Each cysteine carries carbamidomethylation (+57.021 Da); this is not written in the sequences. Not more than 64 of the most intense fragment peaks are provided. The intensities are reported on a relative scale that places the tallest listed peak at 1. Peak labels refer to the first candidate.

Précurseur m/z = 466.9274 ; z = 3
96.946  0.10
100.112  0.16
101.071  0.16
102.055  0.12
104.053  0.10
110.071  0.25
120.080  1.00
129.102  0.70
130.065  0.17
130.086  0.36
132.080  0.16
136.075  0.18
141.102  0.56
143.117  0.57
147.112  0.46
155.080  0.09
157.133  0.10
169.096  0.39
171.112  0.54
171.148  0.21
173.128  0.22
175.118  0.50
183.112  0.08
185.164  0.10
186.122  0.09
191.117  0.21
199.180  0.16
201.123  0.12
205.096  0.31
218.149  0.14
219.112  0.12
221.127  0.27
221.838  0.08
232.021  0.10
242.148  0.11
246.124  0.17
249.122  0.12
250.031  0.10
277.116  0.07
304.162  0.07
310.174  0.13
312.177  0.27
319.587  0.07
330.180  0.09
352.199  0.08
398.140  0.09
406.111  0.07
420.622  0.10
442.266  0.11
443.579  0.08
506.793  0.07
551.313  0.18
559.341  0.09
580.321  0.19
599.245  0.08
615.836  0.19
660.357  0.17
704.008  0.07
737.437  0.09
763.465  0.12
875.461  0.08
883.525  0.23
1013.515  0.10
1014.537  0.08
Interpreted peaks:
ion	m/z
immonium E	102.06
immonium F	120.08
y1-H2O	129.10
y1-NH3	130.09
a2	141.10
y1	147.11
b2	169.10
y2-NH3	201.12
y2	218.15
y8++	442.27
y9++	506.79
y5	559.34
y10++	580.32
y11++	615.84
y8	883.53
Call: APAFEPARVELAK (prob. 0.99)
Elemental formula: C64H103N17O18
Precursor mass error: -4.5 ppm
Matched intensity: 38%
Bond coverage: 7 of 12
From protein: Putative Peptidase M16 (NITMOv2_4602, A0A0K2GJE6)
Position in protein: 166-178
Species: Nitrospira moscoviensis
Measured neutral mass: 1397.760 Da
Residues the ladder does not order: A1-P2, P6-R8, V9-L11

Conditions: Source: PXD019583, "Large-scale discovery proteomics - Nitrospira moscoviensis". The sample was sourced from Nitrospira moscoviensis. Conditions of this sample: run type: fraction series; strain: M-1; genome: NZ_CP011801.1; material: cells; medium: NOB mineral salts medium with nitrite; setting: membrane bioreactor, steady state; extract: soluble protein fraction, high pH reversed-phase fractionated; fraction: high pH fraction 4. Digestion protease: trypsin. The instrument used was Q Exactive.